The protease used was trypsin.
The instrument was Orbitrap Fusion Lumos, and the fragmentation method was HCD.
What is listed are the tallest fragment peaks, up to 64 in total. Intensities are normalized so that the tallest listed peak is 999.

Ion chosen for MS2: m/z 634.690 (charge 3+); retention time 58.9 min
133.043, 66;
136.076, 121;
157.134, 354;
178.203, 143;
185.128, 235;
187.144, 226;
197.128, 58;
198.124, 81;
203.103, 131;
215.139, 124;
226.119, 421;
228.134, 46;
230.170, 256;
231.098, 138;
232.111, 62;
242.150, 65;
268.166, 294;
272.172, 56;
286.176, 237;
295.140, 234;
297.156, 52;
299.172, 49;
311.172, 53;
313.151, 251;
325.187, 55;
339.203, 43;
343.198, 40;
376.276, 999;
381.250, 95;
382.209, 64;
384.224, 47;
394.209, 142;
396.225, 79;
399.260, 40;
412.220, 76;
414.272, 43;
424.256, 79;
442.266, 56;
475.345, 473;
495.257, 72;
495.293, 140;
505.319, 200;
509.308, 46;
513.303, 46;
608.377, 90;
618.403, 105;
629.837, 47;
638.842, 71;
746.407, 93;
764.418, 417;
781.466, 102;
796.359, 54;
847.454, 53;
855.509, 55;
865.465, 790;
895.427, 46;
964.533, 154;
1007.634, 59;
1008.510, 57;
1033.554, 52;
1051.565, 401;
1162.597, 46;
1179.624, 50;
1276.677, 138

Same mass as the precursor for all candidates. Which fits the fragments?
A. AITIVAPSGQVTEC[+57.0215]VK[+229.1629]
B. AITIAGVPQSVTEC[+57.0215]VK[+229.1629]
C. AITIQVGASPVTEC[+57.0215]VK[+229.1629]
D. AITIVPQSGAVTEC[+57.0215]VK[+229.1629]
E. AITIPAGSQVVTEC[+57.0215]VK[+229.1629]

B, sequence AITIAGVPQSVTEC[+57.0215]VK[+229.1629]. How many b and y ions does each candidate match? 8 for A, 12 for B, 10 for C, 9 for D and 8 for E.

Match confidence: very high
Assignments: 376.276 y1; 865.465 y5; 475.345 y2; 226.119 int. PQ; 764.418 y4; 1051.565 y7; 157.134 a2; 268.166 b3-H2O; 230.170 intact tag; 313.151 int. PQS; 286.176 b3; 185.128 b2; 295.140 int. PQS-H2O; 187.144 int. IT-CO; 964.533 y6; 1276.677 y9; 231.098 int. TE; 203.103 int. TE-CO; 215.139 int. IT; 381.250 b4-H2O; 746.407 y4-H2O; 608.377 b7-H2O; 198.124 int. PQ-CO; 412.220 int. VPQS; 638.842 y9++; 133.043 Imm-C(cam); 242.150 int. IAG; 382.209 int. GVPQ; 197.128 int. VP; 325.187 int. VPQ; 847.454 y5-H2O; 1033.554 y7-H2O; 1179.624 y8; 629.837 y9-H2O++; 228.134 int. AGV; 1162.597 y8-NH3; 509.308 b6-H2O; 343.198 int. TIAG; 399.260 b4